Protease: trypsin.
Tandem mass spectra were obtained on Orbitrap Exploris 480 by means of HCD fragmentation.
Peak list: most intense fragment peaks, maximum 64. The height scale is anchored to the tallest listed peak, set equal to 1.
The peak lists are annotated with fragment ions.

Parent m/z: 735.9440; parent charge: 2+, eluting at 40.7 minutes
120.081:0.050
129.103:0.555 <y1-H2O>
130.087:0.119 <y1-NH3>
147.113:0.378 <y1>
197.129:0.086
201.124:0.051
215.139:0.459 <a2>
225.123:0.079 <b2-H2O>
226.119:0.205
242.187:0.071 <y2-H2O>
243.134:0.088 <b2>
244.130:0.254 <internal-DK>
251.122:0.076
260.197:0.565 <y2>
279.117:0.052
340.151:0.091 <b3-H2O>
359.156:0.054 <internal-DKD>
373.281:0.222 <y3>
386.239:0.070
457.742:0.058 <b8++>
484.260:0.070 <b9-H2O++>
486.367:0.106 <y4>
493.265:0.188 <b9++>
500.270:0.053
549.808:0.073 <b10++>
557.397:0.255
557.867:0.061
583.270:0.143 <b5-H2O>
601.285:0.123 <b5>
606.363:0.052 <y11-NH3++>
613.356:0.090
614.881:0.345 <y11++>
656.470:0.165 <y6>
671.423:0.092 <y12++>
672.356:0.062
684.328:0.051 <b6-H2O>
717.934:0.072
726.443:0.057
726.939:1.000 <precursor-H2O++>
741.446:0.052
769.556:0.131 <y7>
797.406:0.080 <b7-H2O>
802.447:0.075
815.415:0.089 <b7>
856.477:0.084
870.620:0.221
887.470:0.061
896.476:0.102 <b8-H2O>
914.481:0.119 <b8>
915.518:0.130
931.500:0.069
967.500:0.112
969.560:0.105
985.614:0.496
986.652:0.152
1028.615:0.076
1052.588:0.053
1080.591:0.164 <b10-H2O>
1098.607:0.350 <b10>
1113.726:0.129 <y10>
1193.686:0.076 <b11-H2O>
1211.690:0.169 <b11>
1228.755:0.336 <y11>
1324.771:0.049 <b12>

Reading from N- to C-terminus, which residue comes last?
It is lysine (K).

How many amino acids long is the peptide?
A total of 13 residues.

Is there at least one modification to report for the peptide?
No, none to report.

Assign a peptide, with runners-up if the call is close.
EIDKDTLVALILK
Conf.: almost certain, 99%
Not ruled out: none close

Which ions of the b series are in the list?
b2, b5, b7, b8, b9, b10, b11 and b12.

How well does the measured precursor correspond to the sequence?
We calculate m/z 735.9425, so the error is +2.0 ppm.

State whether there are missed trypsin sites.
No cut occurred after K4, so the count is 1.

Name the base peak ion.
The ion precursor-H2O++ gives the peak at m/z 726.939; it corresponds to the whole peptide after loss of water.